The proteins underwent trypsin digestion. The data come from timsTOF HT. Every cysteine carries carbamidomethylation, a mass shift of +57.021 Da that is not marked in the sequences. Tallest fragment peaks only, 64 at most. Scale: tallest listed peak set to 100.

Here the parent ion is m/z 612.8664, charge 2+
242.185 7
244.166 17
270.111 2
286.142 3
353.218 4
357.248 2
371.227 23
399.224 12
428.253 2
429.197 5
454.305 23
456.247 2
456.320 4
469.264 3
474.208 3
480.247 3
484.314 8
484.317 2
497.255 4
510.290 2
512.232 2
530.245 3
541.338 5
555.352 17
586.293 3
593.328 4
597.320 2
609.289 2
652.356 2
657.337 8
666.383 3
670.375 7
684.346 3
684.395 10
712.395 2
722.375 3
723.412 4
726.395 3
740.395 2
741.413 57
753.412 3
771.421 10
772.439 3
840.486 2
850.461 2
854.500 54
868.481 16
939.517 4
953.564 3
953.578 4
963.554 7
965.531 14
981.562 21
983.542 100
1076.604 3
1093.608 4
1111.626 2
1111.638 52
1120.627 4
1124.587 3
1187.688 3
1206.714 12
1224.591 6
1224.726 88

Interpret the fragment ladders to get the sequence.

Precursor record: m/z 612.8664 | charge 2+ | neutral mass 1223.718 Da.

Reading from the C-terminal end, the y series starts at water plus a proton (19.018):
y2 244.166: +225.148 = tentatively K + P, order unknown
y3 357.248: +113.082 = L/I
y4 454.305: +97.057 = P
y5 555.352: +101.047 = T
y6 684.395: +129.043 = E
y7 741.413: +57.018 = G
y8 854.500: +113.087 = L/I
y9 983.542: +129.042 = E
y10 1111.638: +128.096 = K
Last y ion to MH+: 113.09 = L/I

We read the b series from the N-terminus, starting from a proton (1.007):
b2 242.185: +241.178 = tentatively K + L/I, order unknown
b3 371.227: +129.042 = E
b4 484.314: +113.087 = L/I
b5 541.338: +57.024 = G
b6 670.375: +129.037 = E
b7 771.421: +101.046 = T
b8 868.481: +97.060 = P
b9 981.562: +113.081 = L/I
Step from the last b ion to MH+ less water: 225.15 = tentatively K + P, order unknown

Partial sequence: LKELGETPL[225.148 Da]. L stands for leucine or isoleucine, which have the same mass.

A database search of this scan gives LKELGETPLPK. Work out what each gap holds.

PK accounts for the 225.148 gap (calc. 225.148).
The whole peptide comes to 1223.713 Da, against 1223.718 measured.

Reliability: 99%
Interpreted peaks:
* 983.542 = y9
* 1224.726 = p
* 741.413 = y7
* 854.500 = y8
* 1111.638 = y10
* 371.227 = b3
* 454.305 = y4
* 981.562 = b9
* 555.352 = y5
* 244.166 = y2
* 868.481 = b8
* 965.531 = y9-H2O
* 771.421 = b7
* 684.395 = y6
* 484.314 = b4
* 242.185 = b2
* 963.554 = b9-H2O
* 670.375 = b6
* 541.338 = b5
* 429.197 = internal-ELGE
* 456.320 = a4
* 353.218 = b3-H2O
* 1093.608 = y10-H2O
* 723.412 = y7-H2O
* 753.412 = b7-H2O
* 953.564 = a9
* 666.383 = y6-H2O
* 840.486 = a8
* 428.253 = internal-KELG
* 850.461 = b8-H2O
* 652.356 = b6-H2O
* 357.248 = y3